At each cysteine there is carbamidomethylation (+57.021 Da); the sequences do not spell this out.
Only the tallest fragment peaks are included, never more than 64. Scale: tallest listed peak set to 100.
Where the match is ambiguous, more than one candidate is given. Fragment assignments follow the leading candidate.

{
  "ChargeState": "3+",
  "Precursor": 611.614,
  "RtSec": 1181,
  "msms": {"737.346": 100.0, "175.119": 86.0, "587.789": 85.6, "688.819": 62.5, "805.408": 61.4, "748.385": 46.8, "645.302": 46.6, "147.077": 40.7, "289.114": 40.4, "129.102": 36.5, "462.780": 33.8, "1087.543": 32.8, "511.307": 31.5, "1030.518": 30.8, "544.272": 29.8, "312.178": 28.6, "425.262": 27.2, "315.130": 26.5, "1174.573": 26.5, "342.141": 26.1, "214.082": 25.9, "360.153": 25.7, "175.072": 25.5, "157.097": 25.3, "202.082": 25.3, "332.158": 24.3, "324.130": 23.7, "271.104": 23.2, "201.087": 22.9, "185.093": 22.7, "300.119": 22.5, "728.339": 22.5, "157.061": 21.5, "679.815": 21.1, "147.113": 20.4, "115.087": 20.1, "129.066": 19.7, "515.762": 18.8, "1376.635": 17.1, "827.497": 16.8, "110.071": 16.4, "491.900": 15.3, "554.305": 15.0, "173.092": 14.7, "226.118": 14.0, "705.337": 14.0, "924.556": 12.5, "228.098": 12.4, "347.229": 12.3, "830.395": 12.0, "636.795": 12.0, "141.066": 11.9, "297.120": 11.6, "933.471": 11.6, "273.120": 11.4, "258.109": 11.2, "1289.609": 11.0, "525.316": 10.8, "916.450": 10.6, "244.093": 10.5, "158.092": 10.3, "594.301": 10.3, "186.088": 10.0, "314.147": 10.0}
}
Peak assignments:
737.346,y(14)^2+
175.119,y(1)
587.789,y(11)^2+
688.819,y(13)^2+
805.408,y(7)
748.385,y(6)
645.302,y(12)^2+
147.077,a(2)
289.114,b(4)
1087.543,y(10)
1030.518,y(9)
544.272,y(10)^2+
312.178,y(2)
425.262,y(3)
1174.573,y(11)
342.141,b(5)-H2O
214.082,b(3)-H2O
360.153,b(5)
175.072,b(2)
157.097,internal-PS-CO
202.082,internal-SGG
332.158,a(5)
324.130,internal-HGE
271.104,b(4)-H2O
185.093,internal-PS
300.119,internal-PSN[+0.9840]
728.339,y(14)-H2O^2+
157.061,b(2)-H2O
679.815,y(13)-H2O^2+
129.066,internal-GA
515.762,y(9)^2+
1376.635,y(13)
110.071,immonium H
554.305,y(4)
226.118,internal-PQ
636.795,y(12)-NH3^2+
933.471,y(8)
273.120,internal-SGGA
1289.609,y(12)
158.092,y(1)-NH3
594.301,y(5)-NH3
186.088,internal-QG
Candidate: SSGGAPSN[+0.9840]SGPQGHGEIHR - 99%
PTMs: deamidation on N8; Molecular formula: C73H113N27O29; Matched intensity: 77%; Bonds covered: 15 of 18; Protein: Protein FAM162B (FAM162B, Q5T6X4); Residues: 44-62

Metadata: Source species: Homo sapiens. Recorded for this sample: clinical group: histologically normal; time: adult; material: frontal cortex; extract: basic reversed-phase peptide fractionation; method: basic reversed-phase fractionation, LTQ Orbitrap Elite; fraction: 11. Fragmented using HCD.